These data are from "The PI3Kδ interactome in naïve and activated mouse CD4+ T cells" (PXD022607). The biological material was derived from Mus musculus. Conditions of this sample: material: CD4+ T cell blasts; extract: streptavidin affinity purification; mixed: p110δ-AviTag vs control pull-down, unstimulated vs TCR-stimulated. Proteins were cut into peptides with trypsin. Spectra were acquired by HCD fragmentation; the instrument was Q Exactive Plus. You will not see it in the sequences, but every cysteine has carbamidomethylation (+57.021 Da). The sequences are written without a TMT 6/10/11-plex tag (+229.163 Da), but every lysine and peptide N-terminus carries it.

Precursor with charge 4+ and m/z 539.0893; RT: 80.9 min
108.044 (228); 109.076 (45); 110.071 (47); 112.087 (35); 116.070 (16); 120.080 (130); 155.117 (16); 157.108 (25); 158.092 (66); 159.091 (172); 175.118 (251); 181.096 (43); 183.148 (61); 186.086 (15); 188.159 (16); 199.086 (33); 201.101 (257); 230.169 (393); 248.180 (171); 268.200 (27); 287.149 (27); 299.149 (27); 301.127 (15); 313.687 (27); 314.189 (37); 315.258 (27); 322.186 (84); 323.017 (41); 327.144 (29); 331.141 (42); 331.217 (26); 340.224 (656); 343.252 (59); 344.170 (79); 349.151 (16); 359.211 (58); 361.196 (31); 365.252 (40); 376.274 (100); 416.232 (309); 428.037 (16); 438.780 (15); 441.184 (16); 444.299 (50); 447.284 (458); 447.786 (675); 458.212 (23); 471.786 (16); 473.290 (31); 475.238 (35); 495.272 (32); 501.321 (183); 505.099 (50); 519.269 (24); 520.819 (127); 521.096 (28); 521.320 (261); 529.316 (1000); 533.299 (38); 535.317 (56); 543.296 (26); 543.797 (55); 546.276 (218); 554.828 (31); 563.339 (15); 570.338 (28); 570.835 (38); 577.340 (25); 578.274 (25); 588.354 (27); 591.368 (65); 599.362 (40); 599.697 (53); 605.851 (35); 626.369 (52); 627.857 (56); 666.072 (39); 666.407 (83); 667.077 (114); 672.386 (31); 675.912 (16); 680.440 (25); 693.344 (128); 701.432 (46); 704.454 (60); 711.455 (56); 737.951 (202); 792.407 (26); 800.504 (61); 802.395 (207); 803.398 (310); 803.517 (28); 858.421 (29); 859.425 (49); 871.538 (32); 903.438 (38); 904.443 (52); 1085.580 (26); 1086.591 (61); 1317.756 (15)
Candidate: LTFLVAQKDFRK - 0.99
Elemental formula: C93[13C]12H172N21[15N]3O23
Monoisotopic mass: 2152.3341 Da
Precursor mass error: -2.8 ppm
Intensity explained: 20%
Species: Mus musculus
Neutral mass: 2152.328 Da
Order not fixed by the main ion series: A6-K8, F10-R11
Labelled peaks:
ion	m/z
y1	376.27
y3^2	340.22
y7^2	675.91
b1	343.25
b2	444.30
b3	591.37
b4	704.45
b5	803.52
b8^2	680.44
b9^2	737.95
a1	315.26
imm. R-NH3	112.09
imm. F	120.08
whole tag	230.17